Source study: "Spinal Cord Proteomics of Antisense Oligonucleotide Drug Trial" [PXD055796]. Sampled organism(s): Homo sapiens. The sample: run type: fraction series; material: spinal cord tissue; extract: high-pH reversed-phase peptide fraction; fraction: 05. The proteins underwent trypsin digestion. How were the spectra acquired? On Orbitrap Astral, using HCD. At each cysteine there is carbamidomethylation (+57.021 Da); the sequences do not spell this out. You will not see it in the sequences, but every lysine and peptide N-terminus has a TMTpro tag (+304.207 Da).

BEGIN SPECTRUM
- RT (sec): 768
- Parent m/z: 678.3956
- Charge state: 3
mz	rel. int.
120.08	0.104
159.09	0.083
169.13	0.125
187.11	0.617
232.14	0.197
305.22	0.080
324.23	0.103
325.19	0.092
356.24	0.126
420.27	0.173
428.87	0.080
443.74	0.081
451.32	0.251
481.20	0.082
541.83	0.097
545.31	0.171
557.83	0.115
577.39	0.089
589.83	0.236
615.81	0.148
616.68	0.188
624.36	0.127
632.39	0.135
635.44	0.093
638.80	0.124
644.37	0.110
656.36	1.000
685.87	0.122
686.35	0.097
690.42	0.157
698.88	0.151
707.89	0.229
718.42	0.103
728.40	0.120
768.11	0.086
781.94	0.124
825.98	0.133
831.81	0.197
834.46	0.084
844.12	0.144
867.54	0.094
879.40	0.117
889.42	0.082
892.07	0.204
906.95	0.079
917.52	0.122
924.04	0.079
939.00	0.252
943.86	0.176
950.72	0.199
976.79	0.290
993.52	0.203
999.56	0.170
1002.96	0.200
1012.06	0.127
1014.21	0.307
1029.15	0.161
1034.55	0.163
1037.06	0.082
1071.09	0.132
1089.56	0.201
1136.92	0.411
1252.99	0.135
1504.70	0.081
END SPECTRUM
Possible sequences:
1. HIAQLAGNSDLILPVPA 0.60
2. another sequence or form 0.40
Annotated peaks: 187.11: y2+; 867.54: b5+; 656.36: b10++; 825.98: b13++; 924.04: b15++; 589.83: b9-H2O++; 324.23: internal ILP; 305.22: cleaved tag